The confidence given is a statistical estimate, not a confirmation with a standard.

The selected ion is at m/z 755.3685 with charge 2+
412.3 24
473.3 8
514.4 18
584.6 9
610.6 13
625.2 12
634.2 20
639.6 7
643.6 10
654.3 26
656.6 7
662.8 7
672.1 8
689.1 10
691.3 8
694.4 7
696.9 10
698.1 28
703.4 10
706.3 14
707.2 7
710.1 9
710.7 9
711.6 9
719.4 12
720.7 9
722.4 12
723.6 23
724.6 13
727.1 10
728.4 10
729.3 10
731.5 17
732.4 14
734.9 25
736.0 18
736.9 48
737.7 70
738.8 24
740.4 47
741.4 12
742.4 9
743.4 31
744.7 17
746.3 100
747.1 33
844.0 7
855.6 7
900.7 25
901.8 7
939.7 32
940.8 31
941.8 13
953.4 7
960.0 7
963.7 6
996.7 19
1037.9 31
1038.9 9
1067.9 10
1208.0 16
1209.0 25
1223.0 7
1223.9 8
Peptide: DKNDHGTVEPEIR [99%]
Modified residues: none
Theoretical neutral mass: 1508.7219 Da
Intensity explained: 27%
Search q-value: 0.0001
Observed mass: 1508.722 Da
Residues the ladder does not order: N3-D4, G6-V8, P10-E11, I12-R13
Annotated peaks: 514.4 -> y4, 643.6 -> y5, 900.7 -> y8, 1037.9 -> y9, 634.2 -> y11^2, 698.1 -> y12^2, 473.3 -> b4, 610.6 -> b5, 996.7 -> b9, 1223.0 -> b11, 639.6 -> a6, 746.3 -> p-H2O^2, 901.8 -> y8+i, 1038.9 -> y9+i

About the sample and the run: Taxon: Selaginella moellendorffii. Native extract in Tris/NaCl/NP40 buffer; SEC or triple-column ion exchange (PolyWax, PolyWax, PolyCAT) HPLC fractionation; SP3 or ultrafiltration buffer exchange, reduction/alkylation, trypsin digest, C18 desalting; 75 min data-dependent LC-MS/MS on Orbitrap Fusion/Lumos. Recorded for this sample: run type: fraction series; material: green tissue; extract: native protein extract, size exclusion chromatography; fraction: SEC fraction 20. The peptides come from proteins digested with trypsin. These spectra were measured on Orbitrap Fusion Lumos. MS2 resolution: low (0.5 m/z tolerance).